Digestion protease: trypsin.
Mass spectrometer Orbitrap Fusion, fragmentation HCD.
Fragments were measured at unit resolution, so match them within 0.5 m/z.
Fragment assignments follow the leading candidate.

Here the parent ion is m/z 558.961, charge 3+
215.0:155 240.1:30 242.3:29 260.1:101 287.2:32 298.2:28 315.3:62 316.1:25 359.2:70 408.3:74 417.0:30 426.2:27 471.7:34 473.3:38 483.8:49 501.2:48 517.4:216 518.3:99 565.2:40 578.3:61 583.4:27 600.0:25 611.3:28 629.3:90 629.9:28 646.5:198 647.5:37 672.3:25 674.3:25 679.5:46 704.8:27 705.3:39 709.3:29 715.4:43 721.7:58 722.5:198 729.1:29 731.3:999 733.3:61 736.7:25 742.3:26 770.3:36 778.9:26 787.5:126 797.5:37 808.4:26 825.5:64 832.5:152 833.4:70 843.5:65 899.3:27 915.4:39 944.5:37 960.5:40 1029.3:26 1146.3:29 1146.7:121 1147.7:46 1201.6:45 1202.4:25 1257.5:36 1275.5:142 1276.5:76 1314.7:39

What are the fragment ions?
mz,ion
260.1,y2 +LK
359.2,y3 +V
517.4,y5 +GT
646.5,y6 +E
832.5,y7 +W
417.0,y7(2+)
960.5,y8 +Q
1146.7,y10 +GE
1275.5,y11 +E
731.3,y13(2+) +GK
787.5,y14(2+) +I
215.0,b2 +TI
715.4,b7
843.5,b8 +Q
242.3,y2-18
629.3,y6-17 or y11-18(2+)
518.3,y5 iso1
647.5,y6 iso1
833.4,y7 iso1
1147.7,y10 iso1
1276.5,y11 iso1

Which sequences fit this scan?
TIGKEGEQWEGTVLK
ID confidence: 0.99

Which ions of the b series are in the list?
b2, b7 and b8.

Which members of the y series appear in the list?
y2, y3, y5, y6, y7, y8, y10, y11, y13 and y14.